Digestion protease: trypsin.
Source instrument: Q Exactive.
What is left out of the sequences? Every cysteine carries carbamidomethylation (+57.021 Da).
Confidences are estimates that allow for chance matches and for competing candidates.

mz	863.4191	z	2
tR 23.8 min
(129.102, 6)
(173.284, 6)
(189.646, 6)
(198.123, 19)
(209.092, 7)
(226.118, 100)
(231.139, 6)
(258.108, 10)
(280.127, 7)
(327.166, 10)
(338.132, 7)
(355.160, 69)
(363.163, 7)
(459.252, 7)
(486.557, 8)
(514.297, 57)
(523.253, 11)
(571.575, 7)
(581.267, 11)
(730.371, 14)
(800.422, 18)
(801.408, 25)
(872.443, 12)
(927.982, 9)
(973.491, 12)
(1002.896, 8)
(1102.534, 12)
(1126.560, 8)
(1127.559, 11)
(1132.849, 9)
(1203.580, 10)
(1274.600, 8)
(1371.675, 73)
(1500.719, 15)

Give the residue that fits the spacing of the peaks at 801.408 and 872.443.
The difference is 71.035, which corresponds to alanine (A), residue mass 71.037.

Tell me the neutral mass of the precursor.
Neutral mass: 1724.824 Da; formula: (m/z − 1.00728) × 2.

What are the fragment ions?
b2+ at 226.118, y14+ at 1371.675, b3+ at 355.160, y5+ at 514.297, y8+ at 801.408, a2+ at 198.123, y15+ at 1500.719, y7+ at 730.371, y10+ at 973.491, y11+ at 1102.534, y9+ at 872.443, b5+ at 523.253, internal QE at 258.108, a3+ at 327.166, y12+ at 1203.580, b3-NH3+ at 338.132, b2-NH3+ at 209.092, y1-H2O+ at 129.102

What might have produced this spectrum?
1. PQEPATETAASEPQAAK (confidence 99%)

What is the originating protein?
MICOS complex subunit (apool, A0A671YGB1), residues 186 to 202.

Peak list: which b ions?
b2, b3 and b5.